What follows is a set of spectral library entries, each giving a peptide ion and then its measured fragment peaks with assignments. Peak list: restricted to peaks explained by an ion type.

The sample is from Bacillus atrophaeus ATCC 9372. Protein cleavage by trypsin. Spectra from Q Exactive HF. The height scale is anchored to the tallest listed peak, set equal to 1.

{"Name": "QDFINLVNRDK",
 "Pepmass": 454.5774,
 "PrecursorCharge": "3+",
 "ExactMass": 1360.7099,
 "mass": [101.071, 120.081, 129.102, 130.086, 147.112, 200.139, 228.134, 429.741, 448.906, 486.286, 515.259, 532.282, 559.814, 600.281, 631.350, 713.356, 744.435, 858.474],
 "i": [0.15, 1.00, 0.93, 0.15, 0.24, 0.41, 0.16, 0.28, 0.14, 0.27, 0.14, 0.92, 0.16, 0.34, 0.86, 0.13, 0.36, 0.28],
 "annotation": ["a_1", "imm(F)", "y_1-H2O", "y_1-NH3", "y_1", "int IN-CO", "int IN", "y_7²⁺", "precursor-NH3³⁺", "y_8²⁺", "y_4-NH3", "y_4", "y_9²⁺", "b_5-H2O", "y_5", "b_6-H2O", "y_6", "y_7"]}
P(correct): 99%